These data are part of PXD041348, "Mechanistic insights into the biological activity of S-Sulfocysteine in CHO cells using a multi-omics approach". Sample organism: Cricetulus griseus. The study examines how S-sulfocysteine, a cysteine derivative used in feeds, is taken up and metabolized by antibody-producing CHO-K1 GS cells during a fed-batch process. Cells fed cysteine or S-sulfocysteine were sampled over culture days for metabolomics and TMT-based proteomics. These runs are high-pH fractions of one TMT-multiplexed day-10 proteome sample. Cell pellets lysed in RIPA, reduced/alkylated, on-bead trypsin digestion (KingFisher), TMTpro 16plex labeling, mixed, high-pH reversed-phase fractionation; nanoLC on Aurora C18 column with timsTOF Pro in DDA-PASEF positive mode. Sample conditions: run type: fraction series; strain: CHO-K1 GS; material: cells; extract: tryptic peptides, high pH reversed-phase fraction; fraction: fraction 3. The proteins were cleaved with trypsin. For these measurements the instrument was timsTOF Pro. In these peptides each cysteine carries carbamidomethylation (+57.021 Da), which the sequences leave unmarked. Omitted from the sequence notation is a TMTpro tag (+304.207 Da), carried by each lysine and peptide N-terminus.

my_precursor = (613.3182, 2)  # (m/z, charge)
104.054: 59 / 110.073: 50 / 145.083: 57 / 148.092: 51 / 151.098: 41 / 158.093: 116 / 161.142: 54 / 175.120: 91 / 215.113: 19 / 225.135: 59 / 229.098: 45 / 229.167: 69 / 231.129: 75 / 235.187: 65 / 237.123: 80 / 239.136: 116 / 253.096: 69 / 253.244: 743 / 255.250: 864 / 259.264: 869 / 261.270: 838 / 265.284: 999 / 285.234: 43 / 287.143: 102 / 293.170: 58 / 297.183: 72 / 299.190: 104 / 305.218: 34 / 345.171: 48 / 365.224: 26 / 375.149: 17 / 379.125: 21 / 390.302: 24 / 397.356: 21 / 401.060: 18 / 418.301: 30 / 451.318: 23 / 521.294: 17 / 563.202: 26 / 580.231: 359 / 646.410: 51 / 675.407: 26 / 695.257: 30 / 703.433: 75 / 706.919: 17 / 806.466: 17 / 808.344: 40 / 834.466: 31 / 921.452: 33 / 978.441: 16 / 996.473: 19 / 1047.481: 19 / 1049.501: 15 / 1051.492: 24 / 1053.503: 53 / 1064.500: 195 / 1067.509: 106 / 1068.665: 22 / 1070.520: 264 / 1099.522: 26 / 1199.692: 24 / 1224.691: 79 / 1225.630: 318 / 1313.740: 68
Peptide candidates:
1. IIDGMCGR 90%
Modifications: only the fixed ones
Error: -5.0 ppm
Intensity explained: 16%
Backbone bonds with an ion: 6 of 7
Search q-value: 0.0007
Identified fragments: y1 175.120, y5 580.231, y6 695.257, y7 808.344, b1 418.301, b3 646.410, b4 703.433, b5 834.466, y1-NH3 158.093, y2-NH3 215.113, y3-NH3 375.149, y5-NH3 563.202, a1 390.302, p 1225.630, imm(M) 104.054